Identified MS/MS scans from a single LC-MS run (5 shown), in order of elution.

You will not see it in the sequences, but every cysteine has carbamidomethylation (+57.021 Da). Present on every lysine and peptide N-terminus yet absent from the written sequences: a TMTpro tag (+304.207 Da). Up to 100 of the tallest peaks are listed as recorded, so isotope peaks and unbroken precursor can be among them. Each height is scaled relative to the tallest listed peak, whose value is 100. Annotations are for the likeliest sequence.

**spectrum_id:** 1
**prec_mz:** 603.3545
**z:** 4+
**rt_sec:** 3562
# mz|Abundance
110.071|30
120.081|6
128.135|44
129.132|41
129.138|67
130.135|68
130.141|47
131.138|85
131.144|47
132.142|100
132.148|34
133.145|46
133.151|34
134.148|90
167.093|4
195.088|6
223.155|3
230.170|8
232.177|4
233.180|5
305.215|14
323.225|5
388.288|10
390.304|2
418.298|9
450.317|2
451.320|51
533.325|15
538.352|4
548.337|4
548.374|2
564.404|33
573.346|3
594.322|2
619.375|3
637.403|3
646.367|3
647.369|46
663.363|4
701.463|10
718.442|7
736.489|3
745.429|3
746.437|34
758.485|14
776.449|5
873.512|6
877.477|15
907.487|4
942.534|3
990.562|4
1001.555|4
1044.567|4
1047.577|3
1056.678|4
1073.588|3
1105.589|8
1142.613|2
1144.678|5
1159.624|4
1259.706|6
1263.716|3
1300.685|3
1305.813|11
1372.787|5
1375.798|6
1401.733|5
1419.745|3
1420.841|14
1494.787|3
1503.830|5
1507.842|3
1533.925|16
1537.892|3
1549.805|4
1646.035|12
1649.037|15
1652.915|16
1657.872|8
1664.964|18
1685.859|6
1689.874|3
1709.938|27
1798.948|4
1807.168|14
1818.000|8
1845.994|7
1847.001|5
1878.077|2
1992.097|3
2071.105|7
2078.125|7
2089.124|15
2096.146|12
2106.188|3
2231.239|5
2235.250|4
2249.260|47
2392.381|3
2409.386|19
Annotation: 451.320: y1+ +K, 564.404: y2+ +I, 701.463: y3+ +H, 758.485: y4+ +G, 873.512: y5+ +D, 1305.813: y6+ +K, 1420.841: y7+ +D, 1533.925: y8+ +L, 1664.964: y9+ +M, 1878.077: y11+ +NV, 418.298: b1+ +L, 533.325: b2+ +D, 647.369: b3+ +N, 746.437: b4+ +V, 877.477: b5+ +M, 990.562: b6+ +L, 1105.589: b7+ +D, 1537.892: b8+ +K, 1652.915: b9+ +D, 1709.938: b10+ +G, 390.304: a1+, 619.375: a3+, 718.442: a4+, 167.093: internal GH-CO, 195.088: internal GH, 548.337: internal DK, 663.363: internal DKD, 776.449: internal LDKD, 110.071: imm(H), 305.215: whole tag, 128.135: reporter ion, 129.132: reporter ion, 129.138: reporter ion, 130.135: reporter ion, 130.141: reporter ion, 131.138: reporter ion, 131.144: reporter ion, 132.142: reporter ion, 132.148: reporter ion, 133.145: reporter ion, 133.151: reporter ion, 134.148: reporter ion
Best match: LDNVMLDKDGHIK
Estimated probability: 99%
Alternatives: none
Calculated mass: 2409.3872 Da
Intensity explained: 76%

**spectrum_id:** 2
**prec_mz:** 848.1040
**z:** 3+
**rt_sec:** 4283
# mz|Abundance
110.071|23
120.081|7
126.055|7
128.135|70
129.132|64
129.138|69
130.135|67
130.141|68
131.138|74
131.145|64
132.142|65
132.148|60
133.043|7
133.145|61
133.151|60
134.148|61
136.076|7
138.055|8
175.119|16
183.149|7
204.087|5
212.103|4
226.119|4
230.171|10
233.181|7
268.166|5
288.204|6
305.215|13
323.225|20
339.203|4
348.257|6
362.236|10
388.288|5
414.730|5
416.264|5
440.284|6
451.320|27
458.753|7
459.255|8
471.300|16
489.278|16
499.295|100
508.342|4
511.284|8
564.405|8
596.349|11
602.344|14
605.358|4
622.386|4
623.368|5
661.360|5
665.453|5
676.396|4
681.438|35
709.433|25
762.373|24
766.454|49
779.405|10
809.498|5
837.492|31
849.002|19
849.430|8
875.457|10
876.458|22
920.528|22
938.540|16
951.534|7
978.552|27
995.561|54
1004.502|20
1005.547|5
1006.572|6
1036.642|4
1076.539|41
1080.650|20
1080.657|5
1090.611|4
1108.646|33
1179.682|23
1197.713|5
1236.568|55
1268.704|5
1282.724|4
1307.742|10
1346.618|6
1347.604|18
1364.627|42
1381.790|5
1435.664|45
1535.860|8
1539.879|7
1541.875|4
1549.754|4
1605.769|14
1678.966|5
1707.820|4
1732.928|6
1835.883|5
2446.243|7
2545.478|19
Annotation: 175.119: y1+ +R, 288.204: y2+ +L, 416.264: y3+ +Q, 602.344: y4+ +W, 762.373: y5+ +C, 875.457: y6+ +L, 1004.502: y7+ +E, 362.236: b1+ +G, 499.295: b2+ +H, 596.349: b3+ +P, 709.433: b4+ +L, 766.454: b5+ +G, 837.492: b6+ +A, 938.540: b7+ +T, 995.561: b8+ +G, 1108.646: b9+ +L, 1179.682: b10+ +A, 1307.742: b11+ +Q, 920.528: b7-H2O+, 489.278: b8-H2O++, 471.300: a2+, 681.438: a4+, 809.498: a6+, 1080.650: a9+, 268.166: internal PLG, 339.203: internal PLGA, 110.071: imm(H), 133.043: imm(C(cam)), 305.215: whole tag, 128.135: reporter ion, 129.132: reporter ion, 129.138: reporter ion, 130.135: reporter ion, 130.141: reporter ion, 131.138: reporter ion, 131.145: reporter ion, 132.142: reporter ion, 132.148: reporter ion, 133.145: reporter ion, 133.151: reporter ion, 134.148: reporter ion
Best match: GHPLGATGLAQCAELCWQLR
Estimated probability: 99%
Alternatives: none
Calculated mass: 2541.2905 Da
Intensity explained: 69%

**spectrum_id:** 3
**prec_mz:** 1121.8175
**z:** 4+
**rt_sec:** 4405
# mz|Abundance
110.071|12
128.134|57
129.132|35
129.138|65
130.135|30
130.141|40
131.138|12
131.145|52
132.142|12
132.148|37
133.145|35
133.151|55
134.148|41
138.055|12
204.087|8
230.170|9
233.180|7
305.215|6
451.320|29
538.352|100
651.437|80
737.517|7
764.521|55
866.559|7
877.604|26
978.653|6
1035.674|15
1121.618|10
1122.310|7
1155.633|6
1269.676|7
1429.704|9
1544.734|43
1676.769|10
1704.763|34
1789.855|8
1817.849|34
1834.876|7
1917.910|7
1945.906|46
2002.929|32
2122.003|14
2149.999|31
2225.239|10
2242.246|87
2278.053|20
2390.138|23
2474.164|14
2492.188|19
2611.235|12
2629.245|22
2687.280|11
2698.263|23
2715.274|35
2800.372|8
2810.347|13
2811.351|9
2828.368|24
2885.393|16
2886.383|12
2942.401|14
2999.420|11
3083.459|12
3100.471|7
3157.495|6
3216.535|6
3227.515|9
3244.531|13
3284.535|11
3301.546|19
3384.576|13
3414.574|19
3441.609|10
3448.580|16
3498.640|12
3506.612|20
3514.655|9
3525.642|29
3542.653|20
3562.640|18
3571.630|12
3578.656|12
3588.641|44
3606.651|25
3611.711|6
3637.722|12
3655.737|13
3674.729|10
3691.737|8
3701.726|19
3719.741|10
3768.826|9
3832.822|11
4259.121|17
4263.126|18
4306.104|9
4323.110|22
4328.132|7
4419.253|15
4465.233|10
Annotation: 451.320: y1+ +K, 538.352: y2+ +S, 651.437: y3+ +I, 764.521: y4+ +L, 877.604: y5+ +L, 978.653: y6+ +T, 1035.674: y7+ +G, 737.517: b1+ +K, 866.559: b2+ +E, 1155.633: b4+ +CE, 1269.676: b5+ +N, 1429.704: b6+ +C, 1544.734: b7+ +D, 1704.763: b8+ +C, 1817.849: b9+ +L, 1945.906: b10+ +Q, 2002.929: b11+ +G, 2149.999: b12+ +F, 2278.053: b13+ +Q, 2492.188: b15+ +LT, 2629.245: b16+ +H, 3506.612: b27+, 2474.164: b15-H2O+, 2611.235: b16-H2O+, 2698.263: b17-H2O+, 3083.459: b22-H2O+, 3227.515: b24-H2O+, 3284.535: b25-H2O+, 1676.769: a8+, 1789.855: a9+, 1917.910: a10+, 2122.003: a12+, 110.071: imm(H), 305.215: whole tag, 128.134: reporter ion, 129.132: reporter ion, 129.138: reporter ion, 130.135: reporter ion, 130.141: reporter ion, 131.138: reporter ion, 131.145: reporter ion, 132.142: reporter ion, 132.148: reporter ion, 133.145: reporter ion, 133.151: reporter ion, 134.148: reporter ion
Best match: KECENCDCLQGFQLTHSLGGGTGSGM[Oxidation]GTLLISK
Estimated probability: 99%
Alternatives: none
Calculated mass: 4483.2426 Da
Intensity explained: 60%

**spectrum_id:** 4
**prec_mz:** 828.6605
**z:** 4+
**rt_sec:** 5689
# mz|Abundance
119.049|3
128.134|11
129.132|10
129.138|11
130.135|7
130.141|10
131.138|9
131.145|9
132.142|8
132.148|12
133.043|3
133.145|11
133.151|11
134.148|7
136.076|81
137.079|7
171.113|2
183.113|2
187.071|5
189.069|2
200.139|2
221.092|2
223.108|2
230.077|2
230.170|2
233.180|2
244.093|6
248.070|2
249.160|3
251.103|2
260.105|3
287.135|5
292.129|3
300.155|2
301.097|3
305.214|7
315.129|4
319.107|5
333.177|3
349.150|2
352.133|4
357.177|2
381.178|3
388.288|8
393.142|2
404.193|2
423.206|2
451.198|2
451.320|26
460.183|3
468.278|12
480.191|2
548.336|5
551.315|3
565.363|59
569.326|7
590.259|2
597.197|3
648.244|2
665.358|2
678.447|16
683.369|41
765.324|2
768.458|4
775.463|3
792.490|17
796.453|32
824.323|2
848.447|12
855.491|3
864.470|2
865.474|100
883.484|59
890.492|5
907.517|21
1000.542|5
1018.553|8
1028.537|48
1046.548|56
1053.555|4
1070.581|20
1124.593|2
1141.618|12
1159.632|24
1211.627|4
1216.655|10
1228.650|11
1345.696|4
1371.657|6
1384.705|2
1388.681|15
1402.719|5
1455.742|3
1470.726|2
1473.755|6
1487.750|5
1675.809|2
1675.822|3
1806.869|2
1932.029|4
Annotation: 451.320: y1+ +K, 565.363: y2+ +N, 678.447: y3+ +L, 792.490: y4+ +N, 907.517: y5+ +D, 1070.581: y6+ +Y, 1141.618: y7+ +A, 1228.650: y8+ +S, 1388.681: y9+ +C, 1487.750: y10+ +V, 1675.809: y12+ +GM, 468.278: b1+ +Y, 569.326: b2+ +T, 683.369: b3+ +N, 796.453: b4+ +L, 883.484: b5+ +S, 1046.548: b6+ +Y, 1159.632: b7+ +I, 1216.655: b8+ +G, 1345.696: b9+ +E, 1402.719: b10+ +G, 1473.755: b11+ +A, 548.336: y2-NH3+, 775.463: y4-NH3+, 890.492: y5-NH3+, 1053.555: y6-NH3+, 1124.593: y7-NH3+, 1211.627: y8-NH3+, 1371.657: y9-NH3+, 1470.726: y10-NH3+, 551.315: b2-H2O+, 665.358: b3-H2O+, 865.474: b5-H2O+, 1028.537: b6-H2O+, 1384.705: b10-H2O+, 1455.742: b11-H2O+, 1675.822: b13-H2O+, 1806.869: b14-H2O+, 768.458: a4+, 855.491: a5+, 1018.553: a6+, 171.113: internal IG, 187.071: internal GE, 189.069: internal GM, 221.092: internal YG, 223.108: internal SY-CO, 230.077: internal DN, 244.093: internal GEG, 248.070: internal CS, 251.103: internal SY, 260.105: internal VC, 292.129: internal GAY, 300.155: internal IGE, 301.097: internal CSA-H2O, 315.129: internal GEGA, 319.107: internal CSA, 349.150: internal GAYG, 352.133: internal YGM, 357.177: internal IGEG, 393.142: internal YDN, 451.198: internal YGMV, 133.043: imm(C(cam)), 136.076: imm(Y), 305.214: whole tag, 128.134: reporter ion, 129.132: reporter ion, 129.138: reporter ion, 130.135: reporter ion, 130.141: reporter ion, 131.138: reporter ion, 131.145: reporter ion, 132.142: reporter ion, 132.148: reporter ion, 133.145: reporter ion, 133.151: reporter ion, 134.148: reporter ion, 137.079: imm(Y) isotope
Best match: YTNLSYIGEGAYGMVCSAYDNLNK
Estimated probability: 99%
Alternatives: none
Calculated mass: 3310.6135 Da
Intensity explained: 93%

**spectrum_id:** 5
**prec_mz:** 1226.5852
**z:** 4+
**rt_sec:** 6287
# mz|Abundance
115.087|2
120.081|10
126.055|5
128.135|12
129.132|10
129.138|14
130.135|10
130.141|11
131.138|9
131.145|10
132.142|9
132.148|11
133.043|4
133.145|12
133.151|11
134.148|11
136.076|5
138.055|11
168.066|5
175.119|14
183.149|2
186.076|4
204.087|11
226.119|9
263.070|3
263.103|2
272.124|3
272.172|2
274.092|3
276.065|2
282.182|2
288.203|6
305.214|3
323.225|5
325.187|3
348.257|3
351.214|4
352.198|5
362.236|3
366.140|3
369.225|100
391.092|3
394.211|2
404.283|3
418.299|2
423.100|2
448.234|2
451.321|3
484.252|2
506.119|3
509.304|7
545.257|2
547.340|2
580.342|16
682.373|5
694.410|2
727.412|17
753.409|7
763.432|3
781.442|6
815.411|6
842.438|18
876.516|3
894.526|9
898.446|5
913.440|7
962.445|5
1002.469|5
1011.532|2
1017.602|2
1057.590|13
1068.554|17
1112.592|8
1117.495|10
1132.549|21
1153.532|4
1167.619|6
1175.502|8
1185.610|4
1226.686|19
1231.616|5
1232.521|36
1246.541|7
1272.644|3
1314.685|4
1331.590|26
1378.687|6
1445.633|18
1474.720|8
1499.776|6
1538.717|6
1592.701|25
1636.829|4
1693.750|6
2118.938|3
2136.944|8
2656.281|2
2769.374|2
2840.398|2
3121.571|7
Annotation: 175.119: y1+ +R, 288.203: y2+ +I, 1185.610: y10+, 1272.644: y11+ +S, 1499.776: y14+ +GGL, 1636.829: y15+ +H, 404.283: b1+ +V, 682.373: b3+ +YD, 753.409: b4+ +A, 913.440: b5+ +C, 1175.502: b7+ +M[Oxidation]D, 1246.541: b8+ +A, 120.081: imm(F), 133.043: imm(C(cam)), 136.076: imm(Y), 305.214: whole tag, 128.135: reporter ion, 129.132: reporter ion, 129.138: reporter ion, 130.135: reporter ion, 130.141: reporter ion, 131.138: reporter ion, 131.145: reporter ion, 132.142: reporter ion, 132.148: reporter ion, 133.145: reporter ion, 133.151: reporter ion, 134.148: reporter ion
Best match: VYDACM[Oxidation]DAFDCLPLAALMNQQFLCVHGGLSPEINTLDDIR
Estimated probability: 90%
Alternatives: none
Calculated mass: 4902.3120 Da
Intensity explained: 28%

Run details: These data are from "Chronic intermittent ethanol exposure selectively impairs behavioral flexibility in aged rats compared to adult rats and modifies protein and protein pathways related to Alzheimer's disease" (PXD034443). The sample is from Rattus norvegicus. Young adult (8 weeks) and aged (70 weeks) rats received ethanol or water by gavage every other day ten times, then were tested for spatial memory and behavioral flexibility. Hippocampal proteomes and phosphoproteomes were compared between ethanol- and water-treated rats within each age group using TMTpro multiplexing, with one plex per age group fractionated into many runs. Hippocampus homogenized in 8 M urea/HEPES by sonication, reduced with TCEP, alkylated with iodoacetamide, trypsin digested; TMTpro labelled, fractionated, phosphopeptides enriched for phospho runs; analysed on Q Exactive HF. Sample conditions: material: hippocampus; time: aged (70 weeks old at start); tmt mix: ethanol gavage and water gavage rats; fraction: 7. Proteolysis: trypsin. The data come from Q Exactive HF.